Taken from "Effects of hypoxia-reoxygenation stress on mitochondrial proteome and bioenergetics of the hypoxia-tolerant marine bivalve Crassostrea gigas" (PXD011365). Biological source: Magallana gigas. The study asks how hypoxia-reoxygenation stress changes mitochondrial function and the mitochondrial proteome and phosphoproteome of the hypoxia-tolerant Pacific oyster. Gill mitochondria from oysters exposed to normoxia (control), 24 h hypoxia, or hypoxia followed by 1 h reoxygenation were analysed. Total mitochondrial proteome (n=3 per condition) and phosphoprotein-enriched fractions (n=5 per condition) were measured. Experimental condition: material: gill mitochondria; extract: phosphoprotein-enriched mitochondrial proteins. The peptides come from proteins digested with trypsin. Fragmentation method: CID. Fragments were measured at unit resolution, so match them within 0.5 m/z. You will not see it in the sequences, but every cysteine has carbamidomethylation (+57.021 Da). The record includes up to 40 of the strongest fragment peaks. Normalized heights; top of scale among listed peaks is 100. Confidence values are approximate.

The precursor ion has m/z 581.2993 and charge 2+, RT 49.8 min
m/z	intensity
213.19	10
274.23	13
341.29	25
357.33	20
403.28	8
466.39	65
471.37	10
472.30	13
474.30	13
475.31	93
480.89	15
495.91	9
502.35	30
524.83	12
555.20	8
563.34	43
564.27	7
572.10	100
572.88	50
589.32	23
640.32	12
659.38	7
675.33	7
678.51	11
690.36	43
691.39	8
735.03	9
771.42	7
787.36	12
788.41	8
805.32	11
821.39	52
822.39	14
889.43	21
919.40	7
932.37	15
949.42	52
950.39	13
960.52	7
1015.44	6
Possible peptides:
- IVQMTDAEVR | 0.99
Mods: none
Formula: C48H84N14O17S
Mass error: -1.6 ppm
Share of listed intensity explained: 65%
Backbone bonds with an ion: 8 of 9
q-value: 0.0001
Protein's organism: Magallana gigas
Stretches of unproven order: V9-R10
Fragment ions: 213.19 [b2], 274.23 [y2], 341.29 [b3], 403.28 [y3], 466.39 [y8-H2O^2], 472.30 [b4], 474.30 [y4], 475.31 [y8^2], 524.83 [y9^2], 555.20 [b5-H2O], 572.10 [p-H2O^2], 589.32 [y5], 690.36 [y6], 691.39 [y6 13C], 821.39 [y7], 822.39 [y7 13C], 932.37 [y8-NH3], 949.42 [y8], 950.39 [y8 13C]